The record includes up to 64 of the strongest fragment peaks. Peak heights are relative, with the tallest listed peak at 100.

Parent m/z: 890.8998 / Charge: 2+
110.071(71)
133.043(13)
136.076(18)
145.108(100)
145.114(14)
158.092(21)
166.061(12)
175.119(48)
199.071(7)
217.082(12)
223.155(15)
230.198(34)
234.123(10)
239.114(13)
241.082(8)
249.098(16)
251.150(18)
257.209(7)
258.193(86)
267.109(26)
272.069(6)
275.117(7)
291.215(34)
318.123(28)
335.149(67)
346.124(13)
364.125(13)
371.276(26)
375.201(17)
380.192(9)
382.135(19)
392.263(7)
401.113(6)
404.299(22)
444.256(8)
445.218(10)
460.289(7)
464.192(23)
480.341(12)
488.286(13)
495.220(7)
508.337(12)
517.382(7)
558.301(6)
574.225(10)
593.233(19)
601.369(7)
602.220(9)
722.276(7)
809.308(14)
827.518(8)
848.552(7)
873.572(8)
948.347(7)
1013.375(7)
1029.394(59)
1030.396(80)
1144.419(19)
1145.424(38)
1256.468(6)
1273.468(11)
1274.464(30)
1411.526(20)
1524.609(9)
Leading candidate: (itraq4)-IIHEDGYSEEEC(cam)R
Probability: 0.99
Modifications: an iTRAQ 4-plex tag on the N-terminus and carbamidomethylation on C12
Theoretical neutral mass: 1779.7856 Da
Precursor mass error: -0.3 ppm
Explained intensity: 66%
Bonds covered: 11 of 12
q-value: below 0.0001
From protein: Guanine nucleotide-binding protein G(i) subunit alpha-2 (Gnai2, P08752)
Position in protein: 55-67
Taxon: Mus musculus
Measured neutral mass: 1779.785 Da
Residues the ladder does not order: G6-Y7
What each peak is: 175.119 [y1]; 335.149 [y2]; 464.192 [y3]; 593.233 [y4]; 722.276 [y5]; 809.308 [y6]; 1029.394 [y8]; 1144.419 [y9]; 1273.468 [y10]; 258.193 [b1]; 371.276 [b2]; 508.337 [b3]; 158.092 [y1-NH3]; 318.123 [y2-NH3]; 230.198 [a1]; 480.341 [a3]; 199.071 [int SE-H2O]; 217.082 [int SE]; 223.155 [int IH-CO]; 239.114 [int HE-CO]; 249.098 [int HE-H2O]; 251.150 [int IH]; 267.109 [int HE]; 346.124 [int SEE]; 364.125 [int HED-H2O]; 380.192 [int IHE]; 382.135 [int HED]; 495.220 [int IHED]; 110.071 [imm. H]; 133.043 [imm. C(cam)]; 136.076 [imm. Y]; 145.108 [tag ion]

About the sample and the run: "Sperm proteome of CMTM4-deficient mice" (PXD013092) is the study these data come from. Material from Mus musculus was analysed. Experimental condition: material: sperm; itraq mix: Cmtm4 knockout and wild type. Cleaved with trypsin. Acquired on Q Exactive.